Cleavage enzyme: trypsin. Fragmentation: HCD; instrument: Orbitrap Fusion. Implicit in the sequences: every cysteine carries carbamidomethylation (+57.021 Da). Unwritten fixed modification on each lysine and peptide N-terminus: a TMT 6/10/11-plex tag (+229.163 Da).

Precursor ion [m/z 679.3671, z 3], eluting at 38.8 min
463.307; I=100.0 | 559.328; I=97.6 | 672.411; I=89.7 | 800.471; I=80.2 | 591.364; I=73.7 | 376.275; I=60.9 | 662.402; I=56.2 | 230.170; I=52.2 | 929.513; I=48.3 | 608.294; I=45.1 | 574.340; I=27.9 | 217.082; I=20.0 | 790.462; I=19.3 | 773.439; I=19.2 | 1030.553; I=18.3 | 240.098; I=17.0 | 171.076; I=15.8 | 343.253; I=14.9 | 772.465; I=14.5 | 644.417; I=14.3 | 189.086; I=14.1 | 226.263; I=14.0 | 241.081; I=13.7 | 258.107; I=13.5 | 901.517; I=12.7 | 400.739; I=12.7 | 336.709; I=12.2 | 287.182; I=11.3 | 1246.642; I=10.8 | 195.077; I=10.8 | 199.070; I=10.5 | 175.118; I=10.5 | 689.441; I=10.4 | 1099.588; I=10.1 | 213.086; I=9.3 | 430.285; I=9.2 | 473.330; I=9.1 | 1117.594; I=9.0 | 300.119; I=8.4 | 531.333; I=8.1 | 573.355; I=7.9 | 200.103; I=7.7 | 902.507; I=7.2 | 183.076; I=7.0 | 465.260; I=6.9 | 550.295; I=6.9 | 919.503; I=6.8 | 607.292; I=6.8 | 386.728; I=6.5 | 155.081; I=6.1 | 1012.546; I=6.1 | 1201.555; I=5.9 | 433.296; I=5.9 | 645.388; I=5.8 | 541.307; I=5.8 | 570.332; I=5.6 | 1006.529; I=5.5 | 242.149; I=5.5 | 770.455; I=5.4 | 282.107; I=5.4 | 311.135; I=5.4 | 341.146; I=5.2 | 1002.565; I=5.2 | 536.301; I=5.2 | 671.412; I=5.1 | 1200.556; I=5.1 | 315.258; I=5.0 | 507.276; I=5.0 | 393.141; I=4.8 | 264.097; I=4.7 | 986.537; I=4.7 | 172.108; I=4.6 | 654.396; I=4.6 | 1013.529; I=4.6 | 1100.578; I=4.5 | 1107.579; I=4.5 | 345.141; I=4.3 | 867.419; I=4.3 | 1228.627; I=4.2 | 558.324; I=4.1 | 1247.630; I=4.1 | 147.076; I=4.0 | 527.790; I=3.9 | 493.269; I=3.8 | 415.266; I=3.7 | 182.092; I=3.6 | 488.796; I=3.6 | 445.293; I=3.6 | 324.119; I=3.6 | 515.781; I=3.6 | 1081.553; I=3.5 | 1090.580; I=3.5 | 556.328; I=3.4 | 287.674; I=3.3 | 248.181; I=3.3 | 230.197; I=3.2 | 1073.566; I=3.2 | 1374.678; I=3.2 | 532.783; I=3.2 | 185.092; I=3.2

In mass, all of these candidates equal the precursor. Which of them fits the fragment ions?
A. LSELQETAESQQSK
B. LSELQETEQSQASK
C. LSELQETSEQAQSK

Answer: C

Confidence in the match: 0.99
Labelled peaks: 171.076: int(TS-H2O), 172.108: int(QA-CO), 189.086: int(TS), 199.070: int(SE-H2O), 200.103: int(QA), 217.082: int(SE), 230.170: intact tag, 240.098: int(QE-H2O), 242.149: int(LQ), 258.107: int(QE), 287.182: y3-H2O++, 287.674: y3-NH3++, 315.258: a1, 343.253: b1, 345.141: int(SEQ), 376.275: y1, 386.728: y5-H2O++, 430.285: b2, 445.293: y2-H2O, 463.307: y2, 531.333: a3, 559.328: b3, 573.355: y3-H2O, 574.340: y3-NH3, 591.364: y3, 644.417: a4, 654.396: b4-H2O, 662.402: y4, 672.411: b4, 773.439: y5-NH3, 790.462: y5, 800.471: b5, 901.517: a6, 919.503: y6, 929.513: b6, 1002.565: a7, 1006.529: y7, 1012.546: b7-H2O, 1013.529: b7-NH3, 1030.553: b7, 1099.588: b8-H2O, 1107.579: y8, 1117.594: b8, 1228.627: b9-H2O, 1246.642: b9